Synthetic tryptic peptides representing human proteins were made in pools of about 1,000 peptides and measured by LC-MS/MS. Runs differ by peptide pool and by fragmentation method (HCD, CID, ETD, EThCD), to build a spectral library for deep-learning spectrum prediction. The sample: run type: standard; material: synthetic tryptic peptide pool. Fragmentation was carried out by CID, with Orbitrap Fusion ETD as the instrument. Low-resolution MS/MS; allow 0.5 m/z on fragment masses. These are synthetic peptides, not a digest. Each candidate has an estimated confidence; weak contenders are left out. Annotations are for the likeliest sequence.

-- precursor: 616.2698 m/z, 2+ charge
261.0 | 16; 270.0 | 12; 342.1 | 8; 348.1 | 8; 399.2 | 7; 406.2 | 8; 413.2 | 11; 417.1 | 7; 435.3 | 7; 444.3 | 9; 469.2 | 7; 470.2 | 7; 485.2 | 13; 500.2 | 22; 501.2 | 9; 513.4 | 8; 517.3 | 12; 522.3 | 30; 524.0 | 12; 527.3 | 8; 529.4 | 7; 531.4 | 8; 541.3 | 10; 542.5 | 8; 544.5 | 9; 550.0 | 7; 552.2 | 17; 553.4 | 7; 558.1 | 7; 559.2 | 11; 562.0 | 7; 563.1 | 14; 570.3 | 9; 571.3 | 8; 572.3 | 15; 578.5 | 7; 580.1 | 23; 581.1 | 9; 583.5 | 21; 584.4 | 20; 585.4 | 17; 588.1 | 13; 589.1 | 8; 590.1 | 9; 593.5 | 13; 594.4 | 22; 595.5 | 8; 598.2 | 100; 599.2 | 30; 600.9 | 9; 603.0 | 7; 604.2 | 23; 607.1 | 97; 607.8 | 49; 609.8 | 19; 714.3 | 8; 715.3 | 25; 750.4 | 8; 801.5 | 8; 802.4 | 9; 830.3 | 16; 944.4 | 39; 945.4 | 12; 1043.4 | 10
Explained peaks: 607.1 is precursor-H2O^2, 944.4 is y8, 522.3 is y9^2, 715.3 is y6, 604.2 is b6, 500.2 is y4, 830.3 is y7, 517.3 is b5, 270.0 is b3-H2O, 945.4 is y8 isotope, 413.2 is y3, 1043.4 is y9, 501.2 is y4 isotope, 714.3 is b7-H2O
Proposed peptides:
1. TSVNDSQSWAH 0.99
Modified residues: none
Formula: C51H74N16O20
Calculated mass: 1230.5265 Da
Error: -1.2 ppm
Matched intensity: 32%
Bonds covered: 7 of 10
Observed mass: 1230.525 Da
Peptide ends: one end was not made by the enzyme
Order taken from the database: T1-S2, W9-H11